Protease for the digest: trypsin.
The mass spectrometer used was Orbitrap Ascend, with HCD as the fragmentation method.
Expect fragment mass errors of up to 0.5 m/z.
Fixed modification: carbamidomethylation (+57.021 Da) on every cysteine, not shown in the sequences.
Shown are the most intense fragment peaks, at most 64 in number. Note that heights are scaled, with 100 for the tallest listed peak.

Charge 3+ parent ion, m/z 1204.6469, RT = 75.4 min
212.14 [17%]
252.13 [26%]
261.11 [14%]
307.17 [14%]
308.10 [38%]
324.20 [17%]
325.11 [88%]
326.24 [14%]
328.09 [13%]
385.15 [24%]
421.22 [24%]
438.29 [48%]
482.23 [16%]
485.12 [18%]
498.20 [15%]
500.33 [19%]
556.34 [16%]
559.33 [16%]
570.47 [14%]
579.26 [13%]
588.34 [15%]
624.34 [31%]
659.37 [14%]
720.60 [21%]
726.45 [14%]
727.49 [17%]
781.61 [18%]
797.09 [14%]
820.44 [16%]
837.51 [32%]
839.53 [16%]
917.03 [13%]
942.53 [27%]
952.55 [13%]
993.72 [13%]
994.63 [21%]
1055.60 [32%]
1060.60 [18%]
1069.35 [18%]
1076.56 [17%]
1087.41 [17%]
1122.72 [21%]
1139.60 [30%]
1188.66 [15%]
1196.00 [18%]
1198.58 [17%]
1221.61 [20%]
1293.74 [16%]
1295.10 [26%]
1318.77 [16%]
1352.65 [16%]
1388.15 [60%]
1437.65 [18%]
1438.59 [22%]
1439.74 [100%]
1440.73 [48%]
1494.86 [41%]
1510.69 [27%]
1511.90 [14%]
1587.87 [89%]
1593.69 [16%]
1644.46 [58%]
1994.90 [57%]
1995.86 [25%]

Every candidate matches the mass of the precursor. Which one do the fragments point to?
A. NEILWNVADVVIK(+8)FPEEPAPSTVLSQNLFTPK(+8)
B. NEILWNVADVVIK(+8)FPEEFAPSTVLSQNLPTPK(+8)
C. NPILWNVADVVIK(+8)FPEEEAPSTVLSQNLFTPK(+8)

C, namely NPILWNVADVVIK(+8)FPEEEAPSTVLSQNLFTPK(+8). b and y ions matched to peaks: 10 for A, 3 for B and 28 for C.

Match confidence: 0.99
Ions assigned: 212.14 = b2, 252.13 = y2, 307.17 = b3-18 or y5^2, 308.10 = b3-17, 325.11 = b3, 421.22 = b4-17, 438.29 = b4, 482.23 = y4-18, 500.33 = y4, 624.34 = b5, 720.60 = y13^2, 727.49 = y6, 820.44 = b7-17 or y15^2, 837.51 = b7, 942.53 = y8, 1055.60 = y9, 1087.41 = b19^2, 1122.72 = b10, 1139.60 = y20^2, 1196.00 = y21^2, 1221.61 = b11, 1295.10 = y23^2, 1352.65 = y24^2, 1388.15 = y25^2, 1437.65 = y26^2, 1439.74 = y13, 1440.73 = y13 13C, 1494.86 = y27^2, 1510.69 = y14, 1587.87 = y28^2, 1644.46 = y29^2, 1994.90 = y18, 1995.86 = y18 13C